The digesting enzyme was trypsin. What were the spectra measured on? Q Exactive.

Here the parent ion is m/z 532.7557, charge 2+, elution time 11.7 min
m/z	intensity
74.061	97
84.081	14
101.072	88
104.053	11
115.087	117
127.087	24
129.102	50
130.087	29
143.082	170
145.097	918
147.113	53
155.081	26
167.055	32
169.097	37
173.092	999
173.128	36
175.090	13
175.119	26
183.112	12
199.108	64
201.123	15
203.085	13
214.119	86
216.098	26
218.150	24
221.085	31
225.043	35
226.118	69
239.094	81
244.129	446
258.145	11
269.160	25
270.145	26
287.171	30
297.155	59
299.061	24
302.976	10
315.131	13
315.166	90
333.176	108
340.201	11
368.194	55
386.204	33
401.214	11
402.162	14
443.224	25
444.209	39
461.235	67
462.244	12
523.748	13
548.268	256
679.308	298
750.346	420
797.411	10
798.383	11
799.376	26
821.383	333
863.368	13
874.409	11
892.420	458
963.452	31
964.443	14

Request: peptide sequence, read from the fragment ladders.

The precursor has m/z 532.7557 and charge 2+, which gives a neutral mass of 1063.497 Da.

y series read C-terminus first; origin at water plus a proton (19.018):
y1 147.113: +128.095 = K
y? 333.176: +186.063 = tentatively W, or A + D, or E + G, order unknown
y? 461.235: +128.059 = Q
y? 548.268: +87.033 = S
y? 679.308: +131.040 = M
y? 750.346: +71.038 = A
y? 821.383: +71.037 = A
y? 892.420: +71.037 = A
y? 963.452: +71.032 = A
From the last y ion to the whole peptide (MH+): 101.05 = T

Take a proton (1.007) as the start and read the b series from the N-terminus:
b2 173.092: +172.085 = tentatively A + T, order unknown
b3 244.129: +71.037 = A
b4 315.166: +71.037 = A
b5 386.204: +71.038 = A

The steps fix TAAAAMSQ(186.063 Da)K, where a mass stands for residues that they leave open.

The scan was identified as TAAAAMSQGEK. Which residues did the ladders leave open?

GE accounts for the 186.063 gap (calc. 186.064).
Calculated mass 1063.497 Da; observed 1063.497 Da.

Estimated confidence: high, 99%
Peaks accounted for: y1 +K (147.113) | y3 +GE (333.176) | y4 +Q (461.235) | y5 +S (548.268) | y6 +M (679.308) | y7 +A (750.346) | y8 +A (821.383) | y9 +A (892.420) | y10 +A (963.452) | b2 +TA (173.092) | b3 +A (244.129) | b4 +A (315.166) | b5 +A (386.204) | y1-18 (129.102) | y1-17 (130.087) | y2-18 (258.145) | y4-18 (443.224) | y4-17 (444.209) | y9-18 (874.409) | b2-18 (155.081) | b3-18 (226.118) | b4-18 (297.155) | b5-18 (368.194) | a1 (74.061) | a2 (145.097) | a4 (287.171) | prec-18^2+ (523.748) | internal AA-28 (115.087) | internal AA (143.082) | internal AM-28 (175.090) | internal AM (203.085) | internal AAA (214.119) | internal SQ (216.098) | internal QGE (315.131) | internal SQGE (402.162) | K-17 immonium (84.081) | Q immonium (101.072) | M immonium (104.053)